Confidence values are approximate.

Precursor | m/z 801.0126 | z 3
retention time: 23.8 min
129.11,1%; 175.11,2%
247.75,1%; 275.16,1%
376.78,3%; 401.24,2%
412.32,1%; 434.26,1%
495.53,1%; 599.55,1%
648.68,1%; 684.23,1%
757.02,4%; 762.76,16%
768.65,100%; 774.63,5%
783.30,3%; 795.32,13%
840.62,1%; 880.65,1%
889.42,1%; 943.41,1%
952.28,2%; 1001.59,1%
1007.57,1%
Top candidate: ERDHSPTPSVFNS[Phospho]DEERYR
Conf.: 75%
Other candidates: ERDHSPTPS[Phospho]VFNSDEERYR 5%; ERDHS[Phospho]PTPSVFNSDEERYR 5%
Fragment matches (first sequence): y1 175.11, y5 2+ 376.78, b3 401.24, p-H3PO4 3+ 768.65, b9 1007.57

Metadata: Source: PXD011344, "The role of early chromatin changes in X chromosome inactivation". Origin (species): Mus musculus. The sample: strain: TX1072 female embryonic stem cell line or derived clone; material: embryonic stem cell nuclear extract; extract: anti-FLAG immunoprecipitation, on-bead digest. Proteolysis: trypsin. Precursors were fragmented using HCD; instrument: Orbitrap Fusion. Fragment tolerance: 0.5 m/z.